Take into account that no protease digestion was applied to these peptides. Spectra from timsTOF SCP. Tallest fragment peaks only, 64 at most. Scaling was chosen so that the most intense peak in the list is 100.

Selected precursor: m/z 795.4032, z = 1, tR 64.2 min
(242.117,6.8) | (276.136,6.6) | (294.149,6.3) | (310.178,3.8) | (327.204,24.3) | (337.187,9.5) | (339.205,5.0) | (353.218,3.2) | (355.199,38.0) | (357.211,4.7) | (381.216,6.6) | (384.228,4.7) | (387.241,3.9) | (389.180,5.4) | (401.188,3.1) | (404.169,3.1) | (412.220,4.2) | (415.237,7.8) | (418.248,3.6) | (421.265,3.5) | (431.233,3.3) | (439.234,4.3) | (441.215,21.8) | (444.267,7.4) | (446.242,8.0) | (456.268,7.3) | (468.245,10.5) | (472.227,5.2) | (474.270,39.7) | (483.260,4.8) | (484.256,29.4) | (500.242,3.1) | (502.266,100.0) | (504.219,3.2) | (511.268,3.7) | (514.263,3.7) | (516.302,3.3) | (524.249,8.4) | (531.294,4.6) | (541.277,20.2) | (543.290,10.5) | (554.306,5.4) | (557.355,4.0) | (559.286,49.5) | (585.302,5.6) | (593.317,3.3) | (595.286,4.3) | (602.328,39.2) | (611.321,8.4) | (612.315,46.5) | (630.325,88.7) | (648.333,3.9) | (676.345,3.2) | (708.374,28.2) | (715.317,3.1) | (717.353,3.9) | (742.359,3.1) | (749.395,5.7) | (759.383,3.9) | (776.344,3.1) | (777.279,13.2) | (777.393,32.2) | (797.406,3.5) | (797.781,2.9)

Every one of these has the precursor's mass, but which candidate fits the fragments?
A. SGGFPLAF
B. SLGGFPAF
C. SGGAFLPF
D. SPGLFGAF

Best fit: D
The b and y ions that match come to 3 for A, 4 for B, 2 for C and 10 for D.

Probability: 98%
Peak identities: 242.117: b3; 276.136: y3-H2O; 294.149: y3; 327.204: a4; 337.187: b4-H2O; 355.199: b4; 415.237: PGLF internal; 441.215: y4; 474.270: a5; 484.256: b5-H2O; 502.266: b5; 531.294: a6; 541.277: b6-H2O; 543.290: PGLFGA internal; 554.306: y5; 559.286: b6; 602.328: a7; 611.321: y6; 612.315: b7-H2O; 630.325: b7; 708.374: y7; 777.393: precursor-H2O